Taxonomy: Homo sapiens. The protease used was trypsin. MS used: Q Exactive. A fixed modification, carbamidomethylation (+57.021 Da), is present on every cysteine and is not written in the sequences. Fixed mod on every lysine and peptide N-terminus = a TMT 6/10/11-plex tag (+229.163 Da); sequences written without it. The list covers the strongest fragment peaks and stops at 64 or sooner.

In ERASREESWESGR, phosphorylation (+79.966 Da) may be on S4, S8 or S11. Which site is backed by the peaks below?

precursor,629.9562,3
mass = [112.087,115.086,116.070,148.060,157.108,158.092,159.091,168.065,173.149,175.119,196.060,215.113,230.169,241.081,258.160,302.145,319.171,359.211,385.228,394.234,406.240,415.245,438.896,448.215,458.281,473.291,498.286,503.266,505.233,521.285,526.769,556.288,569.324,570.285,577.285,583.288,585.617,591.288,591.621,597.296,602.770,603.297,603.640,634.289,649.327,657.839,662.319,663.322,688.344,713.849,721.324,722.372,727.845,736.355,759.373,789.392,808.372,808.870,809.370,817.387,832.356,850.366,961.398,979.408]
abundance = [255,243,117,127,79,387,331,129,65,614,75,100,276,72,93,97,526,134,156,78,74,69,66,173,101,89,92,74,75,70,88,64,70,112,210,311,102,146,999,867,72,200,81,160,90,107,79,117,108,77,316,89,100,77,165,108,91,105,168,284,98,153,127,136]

Localized to S4: ERAS[Phospho]REESWESGR. The ion evidence from y6 at 721.324, y7 at 850.366 and y8 at 979.408 matches a modified S4 and not a modification on S8. S4 fits y3 at 319.171, y4 at 448.215 and y6 at 721.324; the alternative, S11, fails to.

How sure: confident
Interpreted peaks: 175.119 y1 | 319.171 y3 | 448.215 y4 | 634.289 y5 | 721.324 y6 | 850.366 y7 | 979.408 y8 | 359.211 b1 | 258.160 b2²⁺ | 157.108 y1-H2O | 158.092 y1-NH3 | 215.113 y2-NH3 | 302.145 y3-NH3 | 832.356 y7-H2O | 961.398 y8-H2O | 602.770 y10-H3PO4²⁺ | 498.286 b2-NH3 | 569.324 b3-NH3 | 406.240 b5-H3PO4²⁺ | 736.355 b10-H3PO4²⁺ | 597.296 parent-H3PO4³⁺ | 112.087 imm(R-NH3) | 159.091 imm(W) | 230.169 cleaved tag